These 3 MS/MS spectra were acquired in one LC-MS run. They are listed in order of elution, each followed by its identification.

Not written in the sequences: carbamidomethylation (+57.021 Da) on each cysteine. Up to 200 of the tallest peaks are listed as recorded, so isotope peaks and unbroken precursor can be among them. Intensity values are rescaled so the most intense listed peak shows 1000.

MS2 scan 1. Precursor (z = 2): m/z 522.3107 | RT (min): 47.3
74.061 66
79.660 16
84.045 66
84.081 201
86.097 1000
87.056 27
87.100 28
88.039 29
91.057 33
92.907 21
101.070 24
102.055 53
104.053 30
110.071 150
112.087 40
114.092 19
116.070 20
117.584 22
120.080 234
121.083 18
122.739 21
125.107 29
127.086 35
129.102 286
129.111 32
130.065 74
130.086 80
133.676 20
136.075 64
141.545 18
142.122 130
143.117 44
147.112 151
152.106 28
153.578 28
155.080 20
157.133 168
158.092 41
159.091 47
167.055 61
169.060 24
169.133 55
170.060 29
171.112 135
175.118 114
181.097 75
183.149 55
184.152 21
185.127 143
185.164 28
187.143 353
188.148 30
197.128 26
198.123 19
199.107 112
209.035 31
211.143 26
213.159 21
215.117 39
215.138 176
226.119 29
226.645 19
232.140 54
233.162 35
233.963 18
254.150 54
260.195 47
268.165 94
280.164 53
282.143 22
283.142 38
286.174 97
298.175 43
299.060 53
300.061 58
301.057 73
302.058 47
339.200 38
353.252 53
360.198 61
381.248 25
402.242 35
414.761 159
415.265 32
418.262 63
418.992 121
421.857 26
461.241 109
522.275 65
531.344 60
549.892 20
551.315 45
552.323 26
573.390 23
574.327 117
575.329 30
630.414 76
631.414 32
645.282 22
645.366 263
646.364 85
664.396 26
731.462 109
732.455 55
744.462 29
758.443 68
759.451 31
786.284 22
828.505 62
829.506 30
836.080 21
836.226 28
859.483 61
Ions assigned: immonium T (74.061), immonium L/I (86.097), immonium L/I+i (87.100), immonium R-NH3 (112.087), a2 (157.133), y1-NH3 (158.092), y1 (175.118), b2 (185.127), y2-NH3 (215.117), y2 (232.140), b3-H2O (268.165), b3 (286.174), y4 (360.198), b4-H2O (381.248), y5 (461.241), y6 (574.327), y6+i (575.329), y7 (645.366), y7+i (646.364), y8 (758.443), y8+i (759.451), y9 (859.483)
Proposed peptide: ALTIALTGAGR (prob. 99%)
Further peaks fit a co-eluting peptide: ITPTVLGTIK, 2+, precursor 521.83. Ions: y1 (147.112), b2 (215.138), y2 (260.195), y4 (418.262), y5 (531.344), y6 (630.414), y7 (731.462)

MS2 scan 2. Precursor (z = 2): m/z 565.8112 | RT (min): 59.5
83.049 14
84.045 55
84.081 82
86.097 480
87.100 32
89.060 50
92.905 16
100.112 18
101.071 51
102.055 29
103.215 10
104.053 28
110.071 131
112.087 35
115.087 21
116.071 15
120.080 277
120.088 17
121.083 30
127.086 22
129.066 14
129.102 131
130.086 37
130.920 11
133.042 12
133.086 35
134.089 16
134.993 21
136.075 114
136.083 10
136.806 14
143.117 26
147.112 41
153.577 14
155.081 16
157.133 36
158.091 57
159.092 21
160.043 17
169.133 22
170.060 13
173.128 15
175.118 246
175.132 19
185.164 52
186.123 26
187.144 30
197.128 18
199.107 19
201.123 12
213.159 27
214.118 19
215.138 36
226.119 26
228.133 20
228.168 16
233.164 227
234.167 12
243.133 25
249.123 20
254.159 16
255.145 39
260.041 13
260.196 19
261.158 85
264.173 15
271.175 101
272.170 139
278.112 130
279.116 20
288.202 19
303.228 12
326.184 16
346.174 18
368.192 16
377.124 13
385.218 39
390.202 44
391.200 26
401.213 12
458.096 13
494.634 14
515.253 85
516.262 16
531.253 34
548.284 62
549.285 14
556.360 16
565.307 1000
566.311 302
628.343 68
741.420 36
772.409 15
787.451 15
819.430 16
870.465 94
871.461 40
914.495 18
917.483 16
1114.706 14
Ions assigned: immonium E-H2O (84.045), immonium L/I (86.097), immonium L/I+i (87.100), immonium E (102.055), immonium R-NH3 (112.087), immonium F (120.080), immonium F+i (121.083), y1-NH3 (158.091), y1 (175.118), int(IE-CO) (215.138), int(LGG) (228.133), a2 (233.164), a2+i (234.167), int(IE) (243.133), y5-H2O^2 (249.123), y2-H2O (254.159), y2-NH3 (255.145), b2 (261.158), y2 (272.170), b3 (390.202), y3 (401.213), y5 (515.253), y5+i (516.262), y6 (628.343), y7 (741.420), y8 (870.465), y8+i (871.461)
Proposed peptide: FIEILGGEPR (prob. 99%)

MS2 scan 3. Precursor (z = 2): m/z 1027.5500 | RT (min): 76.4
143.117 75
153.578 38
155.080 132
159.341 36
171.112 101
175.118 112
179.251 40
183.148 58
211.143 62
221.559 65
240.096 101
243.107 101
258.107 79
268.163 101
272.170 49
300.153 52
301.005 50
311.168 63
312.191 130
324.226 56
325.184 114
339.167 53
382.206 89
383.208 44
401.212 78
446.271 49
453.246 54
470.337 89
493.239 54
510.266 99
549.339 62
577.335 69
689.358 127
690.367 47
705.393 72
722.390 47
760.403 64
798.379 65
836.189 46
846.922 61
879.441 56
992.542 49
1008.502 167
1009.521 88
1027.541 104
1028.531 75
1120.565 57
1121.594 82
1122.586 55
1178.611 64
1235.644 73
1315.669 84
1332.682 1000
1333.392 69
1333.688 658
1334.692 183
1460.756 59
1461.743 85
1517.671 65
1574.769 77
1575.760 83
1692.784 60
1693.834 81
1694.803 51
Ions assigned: int(GI-CO) (143.117), int(GP) (155.080), int(GI) (171.112), y1 (175.118), int(PL-CO) (183.148), int(PL) (211.143), int(NQ) (243.107), int(GPL) (268.163), int(PLN) (325.184), int(GPLN) (382.206), int(GPLN)+i (383.208), y4 (446.271), int(PLNQ) (453.246), b6-NH3 (577.335), y7 (689.358), y7+i (690.367), b7-NH3 (705.393), y8 (760.403), y10 (1008.502), y11 (1121.594), y12 (1178.611), y13 (1235.644), y14-NH3 (1315.669), y14 (1332.682), y14+i (1333.688), y14+2i (1334.692), y15 (1460.756), y16 (1574.769), y16+i (1575.760)
Proposed peptide: LVGPLNQPGGITFAGGEVTAR (prob. 99%)

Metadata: Species sampled: Nitrospira moscoviensis. Sample conditions: run type: fraction series; strain: M-1; genome: NZ_CP011801.1; material: cells; medium: NOB mineral salts medium with nitrite; setting: membrane bioreactor, steady state; extract: soluble protein fraction, high pH reversed-phase fractionated; fraction: high pH fraction 6. The digest was prepared with trypsin. For these measurements the instrument was Q Exactive.